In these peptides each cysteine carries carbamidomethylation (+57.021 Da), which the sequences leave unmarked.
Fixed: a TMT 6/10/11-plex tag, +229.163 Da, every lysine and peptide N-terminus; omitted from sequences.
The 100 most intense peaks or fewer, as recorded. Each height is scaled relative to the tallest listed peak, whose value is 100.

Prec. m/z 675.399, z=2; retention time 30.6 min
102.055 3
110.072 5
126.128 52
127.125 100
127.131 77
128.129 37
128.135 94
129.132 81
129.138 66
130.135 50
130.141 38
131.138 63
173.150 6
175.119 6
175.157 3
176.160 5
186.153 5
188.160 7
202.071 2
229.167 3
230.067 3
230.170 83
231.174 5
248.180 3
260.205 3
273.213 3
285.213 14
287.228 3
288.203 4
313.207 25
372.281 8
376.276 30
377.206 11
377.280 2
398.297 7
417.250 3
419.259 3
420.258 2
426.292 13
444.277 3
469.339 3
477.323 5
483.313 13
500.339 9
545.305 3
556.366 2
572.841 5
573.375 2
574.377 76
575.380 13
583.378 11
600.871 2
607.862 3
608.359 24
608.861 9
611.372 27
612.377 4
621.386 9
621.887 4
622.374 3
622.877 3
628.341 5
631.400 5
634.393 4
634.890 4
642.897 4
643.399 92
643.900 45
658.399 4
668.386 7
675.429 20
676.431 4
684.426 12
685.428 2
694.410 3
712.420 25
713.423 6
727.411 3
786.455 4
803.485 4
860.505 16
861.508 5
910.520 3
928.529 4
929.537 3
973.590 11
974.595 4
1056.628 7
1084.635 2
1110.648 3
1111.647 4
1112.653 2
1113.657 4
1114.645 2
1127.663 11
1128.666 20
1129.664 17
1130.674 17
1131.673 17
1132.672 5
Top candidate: M[+15.9949]LGQTPTK
Est. probability: 99%
Modified residues: oxidation on M1
Chemical formula: C53[13C]8H106N12[15N]2O17S
Explained intensity: 74%
Bond coverage: 6 of 7
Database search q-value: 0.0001
Protein: Troponin C, skeletal muscle (Tnnc2, P20801)
Residues: 46-53
Neutral mass: 1348.783 Da
Order not fixed by the main ion series: Q4-T5
Assigned peaks:
| m/z | ion |
|---|---|
| 126.13 | reporter |
| 127.13 | reporter |
| 127.13 | reporter |
| 128.13 | reporter |
| 128.14 | reporter |
| 129.13 | reporter |
| 129.14 | reporter |
| 130.14 | reporter |
| 130.14 | reporter |
| 131.14 | reporter |
| 230.17 | tag ion |
| 231.17 | tag ion M+1 |
| 376.28 | y1 |
| 377.21 | b1 |
| 377.28 | y1 M+1 |
| 426.29 | b2-CH4SO |
| 477.32 | y2 |
| 483.31 | b3-CH4SO |
| 556.37 | y3-H2O |
| 574.38 | y3 |
| 575.38 | y3 M+1 |
| 611.37 | b4-CH4SO |
| 612.38 | b4-CH4SO M+1 |
| 643.40 | precursor-CH4SO(2+) |
| 643.90 | precursor-CH4SO(2+) M+1 |
| 658.40 | y4-NH3 |
| 712.42 | b5-CH4SO |
| 713.42 | b5-CH4SO M+1 |
| 786.46 | y5-NH3 |
| 803.49 | y5 |
| 860.51 | y6 |
| 861.51 | y6 M+1 |
| 910.52 | b7-CH4SO |
| 973.59 | y7 |
| 974.60 | y7 M+1 |

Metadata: The biological source of the sample is Mus musculus. Sample details: material: skeletal muscle. The digest was prepared with trypsin. Instrument for these spectra: Q Exactive HF.